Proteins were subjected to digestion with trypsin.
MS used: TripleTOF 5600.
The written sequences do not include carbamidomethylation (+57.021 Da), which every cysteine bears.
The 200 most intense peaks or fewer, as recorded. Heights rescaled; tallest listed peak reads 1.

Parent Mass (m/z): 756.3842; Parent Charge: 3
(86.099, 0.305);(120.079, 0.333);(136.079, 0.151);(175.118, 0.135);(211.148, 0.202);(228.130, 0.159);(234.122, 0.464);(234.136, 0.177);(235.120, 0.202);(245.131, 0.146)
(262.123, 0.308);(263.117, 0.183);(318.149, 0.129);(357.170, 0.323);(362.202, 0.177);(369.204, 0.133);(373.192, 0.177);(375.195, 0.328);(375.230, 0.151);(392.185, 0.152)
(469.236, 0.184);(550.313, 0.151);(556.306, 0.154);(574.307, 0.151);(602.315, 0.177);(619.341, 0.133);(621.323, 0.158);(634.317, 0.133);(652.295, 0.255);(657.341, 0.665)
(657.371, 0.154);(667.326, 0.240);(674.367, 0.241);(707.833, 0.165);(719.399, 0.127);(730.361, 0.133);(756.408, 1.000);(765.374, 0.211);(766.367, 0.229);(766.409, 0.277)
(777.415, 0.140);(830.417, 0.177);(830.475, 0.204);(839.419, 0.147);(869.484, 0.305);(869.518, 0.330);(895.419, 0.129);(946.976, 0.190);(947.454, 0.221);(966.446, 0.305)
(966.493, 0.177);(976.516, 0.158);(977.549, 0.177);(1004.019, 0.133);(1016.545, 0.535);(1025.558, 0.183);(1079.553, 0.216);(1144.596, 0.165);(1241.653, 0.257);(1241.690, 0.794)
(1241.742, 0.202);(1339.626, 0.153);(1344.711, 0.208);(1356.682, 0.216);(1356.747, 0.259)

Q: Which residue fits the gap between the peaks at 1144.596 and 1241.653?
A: That is a gap of 97.057, so it matches proline (P) (residue mass 97.053).

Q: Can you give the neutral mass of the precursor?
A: The expression (m/z − 1.00728) × 3 evaluates to 2266.131 Da.

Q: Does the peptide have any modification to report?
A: No reportable modification.

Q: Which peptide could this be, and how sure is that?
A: NFITCFKDPQFLVTFFSR
Conf.: very high

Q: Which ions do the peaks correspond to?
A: 175.118 (y1), 657.341 (y5), 869.484 (y7), 1016.545 (y8), 1144.596 (y9), 1241.653 (y10), 621.323 (y10++), 1356.682 (y11), 946.976 (y15++), 262.123 (b2), 375.195 (b3), 392.185 (y3-NH3), 234.122 (a2), 469.236 (internal-KDPQ), 86.099 (L/I immonium), 120.079 (F immonium)

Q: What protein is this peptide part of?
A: UPF0598 protein C8orf82 (C8orf82, Q6P1X6), residues 62 to 79.

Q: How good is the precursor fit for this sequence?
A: Calculation gives m/z 756.3821, hence an error of +2.8 ppm.

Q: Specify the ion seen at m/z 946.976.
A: mz=946.976; ion=y15++; description=the last 15 residues (TCFKDPQFLVTFFSR), charge 2+

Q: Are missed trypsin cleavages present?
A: 1, located after K7.